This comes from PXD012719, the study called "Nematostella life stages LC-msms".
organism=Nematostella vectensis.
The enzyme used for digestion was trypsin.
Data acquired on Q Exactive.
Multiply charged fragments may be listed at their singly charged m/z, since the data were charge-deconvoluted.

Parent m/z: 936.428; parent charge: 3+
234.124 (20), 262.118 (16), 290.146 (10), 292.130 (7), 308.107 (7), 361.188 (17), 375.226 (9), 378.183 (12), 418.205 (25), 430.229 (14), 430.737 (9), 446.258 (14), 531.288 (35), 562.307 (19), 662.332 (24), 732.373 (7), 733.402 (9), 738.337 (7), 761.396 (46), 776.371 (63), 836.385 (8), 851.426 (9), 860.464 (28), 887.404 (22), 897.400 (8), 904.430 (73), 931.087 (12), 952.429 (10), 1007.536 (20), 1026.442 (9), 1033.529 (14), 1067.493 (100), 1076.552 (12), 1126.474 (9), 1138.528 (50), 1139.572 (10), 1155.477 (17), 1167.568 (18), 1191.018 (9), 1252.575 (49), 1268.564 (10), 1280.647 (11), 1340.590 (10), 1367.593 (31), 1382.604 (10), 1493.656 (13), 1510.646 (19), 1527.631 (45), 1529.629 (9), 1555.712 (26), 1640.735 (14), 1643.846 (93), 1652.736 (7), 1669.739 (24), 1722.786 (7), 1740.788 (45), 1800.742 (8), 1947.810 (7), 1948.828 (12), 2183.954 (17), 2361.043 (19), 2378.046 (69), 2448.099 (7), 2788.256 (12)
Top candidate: KTEAPPHVFC[+57.0215]IC[+57.0215]DNAYQNMLQDR (prob. 99%)
Share of listed intensity explained: 71%; Backbone bonds with an ion: 17 of 22; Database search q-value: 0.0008; Neutral mass: 2806.262 Da
Peak labels:
234.124 20 none
262.118 16 none
290.146 10 y(2)
292.130 7 internal YQ
308.107 7 internal FC[+57.0215]
361.188 17 none
375.226 9 none
378.183 12 none
418.205 25 y(3)
430.229 14 b(4)
430.737 9 b(8)^2+
446.258 14 none
531.288 35 y(4)
562.307 19 none
662.332 24 y(5)
732.373 7 none
733.402 9 a(7)
738.337 7 internal PPHVFC[+57.0215]
761.396 46 b(7)
776.371 63 y(6)
836.385 8 none
851.426 9 none
860.464 28 b(8)
887.404 22 y(7)-NH3
897.400 8 none
904.430 73 y(7)
931.087 12 none
952.429 10 b(16)^2+
1007.536 20 b(9)
1026.442 9 none
1033.529 14 none
1067.493 100 y(8)
1076.552 12 none
1126.474 9 none
1138.528 50 y(9)
1139.572 10 a(10)
1155.477 17 none
1167.568 18 b(10)
1191.018 9 none
1252.575 49 y(10)
1268.564 10 none
1280.647 11 b(11)
1340.590 10 none
1367.593 31 y(11)
1382.604 10 none
1493.656 13 none
1510.646 19 none
1527.631 45 y(12)
1529.629 9 none
1555.712 26 b(13)
1640.735 14 y(13)
1643.846 93 none
1652.736 7 b(14)-NH3
1669.739 24 b(14)
1722.786 7 b(15)-H2O
1740.788 45 b(15)
1800.742 8 y(14)
1947.810 7 y(15)
1948.828 12 y(15) 13C
2183.954 17 y(17)
2361.043 19 y(19)-NH3
2378.046 69 y(19)
2448.099 7 none
2788.256 12 none